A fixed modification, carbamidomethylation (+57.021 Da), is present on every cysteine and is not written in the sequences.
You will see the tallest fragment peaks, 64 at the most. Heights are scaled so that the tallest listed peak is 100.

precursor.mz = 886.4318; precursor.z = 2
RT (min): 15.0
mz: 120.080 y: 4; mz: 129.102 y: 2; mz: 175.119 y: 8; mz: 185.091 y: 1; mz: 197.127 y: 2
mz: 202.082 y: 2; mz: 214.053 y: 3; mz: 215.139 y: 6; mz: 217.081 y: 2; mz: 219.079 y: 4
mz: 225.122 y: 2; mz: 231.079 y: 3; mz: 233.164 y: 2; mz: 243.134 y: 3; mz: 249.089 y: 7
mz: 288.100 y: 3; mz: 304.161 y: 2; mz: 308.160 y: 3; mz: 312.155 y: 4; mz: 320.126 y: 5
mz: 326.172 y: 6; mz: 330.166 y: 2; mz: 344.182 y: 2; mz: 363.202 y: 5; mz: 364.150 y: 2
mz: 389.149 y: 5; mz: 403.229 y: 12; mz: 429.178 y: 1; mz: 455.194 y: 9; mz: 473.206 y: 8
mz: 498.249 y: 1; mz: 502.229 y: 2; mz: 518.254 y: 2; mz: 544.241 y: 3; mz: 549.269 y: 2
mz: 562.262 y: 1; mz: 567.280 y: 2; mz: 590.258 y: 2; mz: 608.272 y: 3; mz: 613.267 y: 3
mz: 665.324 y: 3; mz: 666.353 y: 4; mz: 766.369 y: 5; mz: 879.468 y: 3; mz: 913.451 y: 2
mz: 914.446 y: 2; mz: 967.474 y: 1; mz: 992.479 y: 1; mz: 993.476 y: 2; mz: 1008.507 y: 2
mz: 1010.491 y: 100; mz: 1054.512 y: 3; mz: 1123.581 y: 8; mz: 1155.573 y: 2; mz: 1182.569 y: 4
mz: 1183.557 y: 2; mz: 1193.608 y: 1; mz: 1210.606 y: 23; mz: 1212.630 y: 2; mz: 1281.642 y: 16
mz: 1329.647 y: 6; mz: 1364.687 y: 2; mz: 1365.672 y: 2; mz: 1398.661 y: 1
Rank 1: ELTM[Oxidation]ASLPFTFDVER (99%)
PTMs: oxidation on M4
Calculated monoisotopic mass: 1770.8498 Da
Precursor error: -0.4 ppm
Intensity explained: 72%
Backbone bonds with an ion: 13 of 14
Neutral mass: 1770.849 Da
Annotated peaks: immonium F at 120.08 | y1 at 175.12 | a2 at 215.14 | int M[Oxidation]A at 219.08 | b2-18 at 225.12 | int TM[Oxidation]-18 at 231.08 | b2 at 243.13 | int TM[Oxidation] at 249.09 | y2 at 304.16 | int TM[Oxidation]A at 320.13 | b3-18 at 326.17 | b3 at 344.18 | int TFD at 364.15 | y3 at 403.23 | b4-18 at 473.21 | y4 at 518.25 | b5-18 at 544.24 | b5 at 562.26 | int PFTFD at 608.27 | y5 at 665.32 | y6 at 766.37 | y7 at 913.45 | y8-18 at 992.48 | y8-17 at 993.48 | y8 at 1010.49 | y9 at 1123.58 | y10 at 1210.61 | y11 at 1281.64 | y12-64 at 1364.69

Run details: Protein cleavage by trypsin. Instrument = Orbitrap Fusion Lumos.